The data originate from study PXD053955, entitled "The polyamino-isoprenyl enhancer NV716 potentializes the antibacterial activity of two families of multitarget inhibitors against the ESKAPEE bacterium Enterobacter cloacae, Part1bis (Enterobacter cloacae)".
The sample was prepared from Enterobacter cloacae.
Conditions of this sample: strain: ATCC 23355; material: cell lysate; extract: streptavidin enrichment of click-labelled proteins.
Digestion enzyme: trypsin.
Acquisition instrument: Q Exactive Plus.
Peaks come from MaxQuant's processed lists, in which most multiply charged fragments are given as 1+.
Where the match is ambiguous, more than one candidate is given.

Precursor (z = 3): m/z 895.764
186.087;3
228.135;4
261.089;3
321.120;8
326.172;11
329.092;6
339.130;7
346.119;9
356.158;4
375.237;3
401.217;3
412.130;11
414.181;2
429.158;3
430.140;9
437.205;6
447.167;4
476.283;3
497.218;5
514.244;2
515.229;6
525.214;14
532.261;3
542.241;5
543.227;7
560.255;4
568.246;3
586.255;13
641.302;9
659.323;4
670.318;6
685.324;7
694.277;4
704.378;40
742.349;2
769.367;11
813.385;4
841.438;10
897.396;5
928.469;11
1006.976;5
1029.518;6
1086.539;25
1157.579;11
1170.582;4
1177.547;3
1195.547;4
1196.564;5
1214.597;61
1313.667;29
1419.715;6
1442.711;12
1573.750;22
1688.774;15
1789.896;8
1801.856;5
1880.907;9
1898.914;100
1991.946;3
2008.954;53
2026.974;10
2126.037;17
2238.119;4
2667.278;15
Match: QGC[Carbamidomethyl]TIVQPLDMEVGAGTSHPMTSLR
Estimated confidence: firm
Modifications: carbamidomethylation on C3
Molecular formula: C111H185N33O38S3
Calculated monoisotopic mass: 2684.2720 Da
Share of listed intensity explained: 78%
Bonds covered: 20 of 24
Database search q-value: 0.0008
Taxon: Enterobacter cloacae
Order not fixed by the main ion series: Q1-G2, P20-M21, S23-R25
Peak assignments:
y3	375.237
y4	476.283
y6	704.378
y7	841.438
y8	928.469
y9	1029.518
y10	1086.539
y11	1157.579
y12	1214.597
y13	1313.667
y14	1442.711
y15	1573.750
y16	1688.774
y17	1801.856
y18	1898.914
y19	2026.974
y20	2126.037
y22^2+	1170.582
b2	186.087
b3	346.119
b4	447.167
b5	560.255
b6	659.323
y18-H2O	1880.907
y19-H2O	2008.954
b3-NH3	329.092
b4-H2O	429.158
b4-NH3	430.140
b5-H2O	542.241
b5-NH3	543.227
b7-H2O	769.367
int(VQ)	228.135
int(ME)	261.089
int(PLD)	326.172
int(PLDME)	586.255
int(PLDMEV)	685.324